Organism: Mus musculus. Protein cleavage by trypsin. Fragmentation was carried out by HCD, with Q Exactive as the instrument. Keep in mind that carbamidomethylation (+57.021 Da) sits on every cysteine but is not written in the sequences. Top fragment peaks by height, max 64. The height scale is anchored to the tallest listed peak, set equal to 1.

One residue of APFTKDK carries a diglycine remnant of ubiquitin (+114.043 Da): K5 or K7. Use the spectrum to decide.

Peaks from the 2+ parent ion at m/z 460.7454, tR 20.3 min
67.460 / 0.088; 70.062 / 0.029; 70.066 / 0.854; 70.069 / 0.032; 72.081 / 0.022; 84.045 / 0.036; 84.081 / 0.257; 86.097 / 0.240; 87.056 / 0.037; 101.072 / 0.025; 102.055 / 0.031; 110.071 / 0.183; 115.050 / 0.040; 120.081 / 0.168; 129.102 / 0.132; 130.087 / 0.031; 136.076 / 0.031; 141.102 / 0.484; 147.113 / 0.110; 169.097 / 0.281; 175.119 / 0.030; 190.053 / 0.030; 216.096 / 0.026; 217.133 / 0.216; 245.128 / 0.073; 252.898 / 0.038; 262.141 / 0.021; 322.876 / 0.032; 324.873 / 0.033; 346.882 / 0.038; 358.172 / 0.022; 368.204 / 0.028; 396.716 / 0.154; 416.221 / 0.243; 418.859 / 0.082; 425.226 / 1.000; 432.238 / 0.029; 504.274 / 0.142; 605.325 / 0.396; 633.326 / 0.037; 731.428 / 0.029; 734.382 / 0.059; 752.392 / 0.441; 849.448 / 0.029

The modification is placed on K5, which gives APFTK[GG]DK. K5 fits y1 at 147.113 and y2 at 262.141; the alternative, K7, fails to.

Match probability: 99%
Peaks accounted for: y6++ (425.226), imm P (70.066), a2 (141.102), y5 (752.392), y4 (605.325), b2 (169.097), imm K-NH3 (84.081), y6-H2O++ (416.221), internal-PF-CO (217.133), imm F (120.081), y3 (504.274), y1-H2O (129.102), y1 (147.113), internal-PF (245.128), y5-H2O (734.382), y1-NH3 (130.087), y6 (849.448), internal-K[GG]D (358.172), y2 (262.141)